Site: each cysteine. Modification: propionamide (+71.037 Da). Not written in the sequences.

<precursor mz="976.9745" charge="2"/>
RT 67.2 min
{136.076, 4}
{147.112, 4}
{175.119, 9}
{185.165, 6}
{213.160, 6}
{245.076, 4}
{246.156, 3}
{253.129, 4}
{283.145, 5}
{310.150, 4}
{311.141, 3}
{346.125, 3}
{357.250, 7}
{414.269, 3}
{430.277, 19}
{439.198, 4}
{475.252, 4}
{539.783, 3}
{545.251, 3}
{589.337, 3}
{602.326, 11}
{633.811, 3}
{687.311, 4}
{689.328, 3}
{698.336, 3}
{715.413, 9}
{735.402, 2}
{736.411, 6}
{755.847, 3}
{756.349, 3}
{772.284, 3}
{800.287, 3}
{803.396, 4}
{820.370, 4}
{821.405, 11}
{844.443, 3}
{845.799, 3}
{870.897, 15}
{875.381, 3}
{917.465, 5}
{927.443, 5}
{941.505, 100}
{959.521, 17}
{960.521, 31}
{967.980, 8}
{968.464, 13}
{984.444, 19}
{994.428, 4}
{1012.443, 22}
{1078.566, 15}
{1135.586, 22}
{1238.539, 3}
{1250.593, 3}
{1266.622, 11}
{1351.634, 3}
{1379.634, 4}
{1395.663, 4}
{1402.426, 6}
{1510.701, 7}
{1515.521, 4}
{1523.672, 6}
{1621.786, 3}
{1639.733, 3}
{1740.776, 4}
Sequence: VLTEDEMGHPEIGDAIAR [0.99]
Mods: none; Molecular formula: C82H133N23O30S; Error: +1.8 ppm; Bonds covered: 15 of 17; Protein match: Farnesyl pyrophosphate synthase (FDPS, P14324); Organism: Homo sapiens; Precursor neutral mass: 1951.934 Da; Residues whose order the peaks leave open: G13-D14, A15-I16
Peaks accounted for: y1 175.119, a2 185.165, b2 213.160, internal ED 245.076, y2 246.156, internal TED 346.125, y4 430.277, y10^2 539.783, y6 602.326, y12^2 633.811, b6 687.311, y13-18^2 689.328, y13^2 698.336, y7 715.413, y14^2 755.847, y14^2 M+1 756.349, y15^2 820.370, y8 844.443, y16^2 870.897, b8 875.381, y17^2 927.443, y9 941.505, precursor-18^2 967.980, precursor-17^2 968.464, a9 984.444, b9-18 994.428, b9 1012.443, y10 1078.566, y11 1135.586, b11 1238.539, y12 1266.622, b12 1351.634, y13 1395.663, y14 1510.701, b14 1523.672, y15 1639.733, y16 1740.776

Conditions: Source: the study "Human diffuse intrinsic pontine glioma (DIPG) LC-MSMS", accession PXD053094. The sample was obtained from Homo sapiens. Experimental condition: material: anti-Flag immunoprecipitate from whole-cell lysate; extract: Flag affinity pull-down, SDS-PAGE gel bands. The protein sample was treated with trypsin for digestion. Spectra from Q Exactive HF, fragmentation method HCD.